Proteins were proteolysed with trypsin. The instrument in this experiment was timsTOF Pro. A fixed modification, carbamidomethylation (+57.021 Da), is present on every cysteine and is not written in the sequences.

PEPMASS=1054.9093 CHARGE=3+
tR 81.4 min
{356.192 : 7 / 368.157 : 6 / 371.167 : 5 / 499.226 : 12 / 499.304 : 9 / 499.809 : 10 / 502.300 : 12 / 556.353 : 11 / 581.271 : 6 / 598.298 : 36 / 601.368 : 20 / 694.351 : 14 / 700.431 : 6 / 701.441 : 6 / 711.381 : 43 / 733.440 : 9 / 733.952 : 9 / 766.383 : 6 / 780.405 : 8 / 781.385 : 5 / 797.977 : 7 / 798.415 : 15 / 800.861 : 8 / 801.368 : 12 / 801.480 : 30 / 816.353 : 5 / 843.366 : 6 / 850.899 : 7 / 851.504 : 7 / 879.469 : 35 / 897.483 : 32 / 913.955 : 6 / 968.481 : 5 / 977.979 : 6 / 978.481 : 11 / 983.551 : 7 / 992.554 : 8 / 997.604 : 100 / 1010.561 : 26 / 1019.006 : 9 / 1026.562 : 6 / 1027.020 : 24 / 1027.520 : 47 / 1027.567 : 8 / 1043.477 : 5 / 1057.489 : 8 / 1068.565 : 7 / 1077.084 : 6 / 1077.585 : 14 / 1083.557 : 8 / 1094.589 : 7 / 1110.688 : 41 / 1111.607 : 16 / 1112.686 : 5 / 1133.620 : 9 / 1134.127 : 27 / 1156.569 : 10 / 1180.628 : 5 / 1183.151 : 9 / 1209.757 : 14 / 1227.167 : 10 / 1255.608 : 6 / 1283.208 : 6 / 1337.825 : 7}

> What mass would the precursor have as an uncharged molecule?
From (m/z − 1.00728) × 3 we get 3161.706 Da.

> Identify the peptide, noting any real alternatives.
NQQQVLSVLTSDQQQQQVLPVTVVQQVK
Estimated confidence: confident, 99%
Close rivals: none in contention

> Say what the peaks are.
y9 997.60
b6 711.38
y10 1110.69
b5 598.30
b8-H2O 879.47
b8 897.48
y7 801.48
b9 1010.56
y5 601.37
b10 1111.61
b7 798.42
b6-NH3 694.35
y19(2+) 13C 1077.59
y11 1209.76
y4 502.30
b4 499.23
y9(2+) 13C 499.81
y9(2+) 499.30
y13(2+) 733.44
y21(2+) 1183.15
y20(2+) 1133.62
b7-H2O 780.41
b9-H2O 992.55
internal QQV 356.19
y19-NH3(2+) 1068.57
y12 1337.83
b10-NH3 1094.59
y18(2+) 1026.56
b5-NH3 581.27
y23(2+) 1283.21
y19(2+) 1077.08
y6 700.43
b7-NH3 781.39
b11-H2O 1180.63
b3 371.17

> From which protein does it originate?
Uncharacterized protein (OXD698_LOCUS9648, A0A818S5L2, Adineta steineri), residues 676 to 703 (shared; other genes: 6).

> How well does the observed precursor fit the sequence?
Error +0.5 ppm vs. calculated m/z 1054.9088.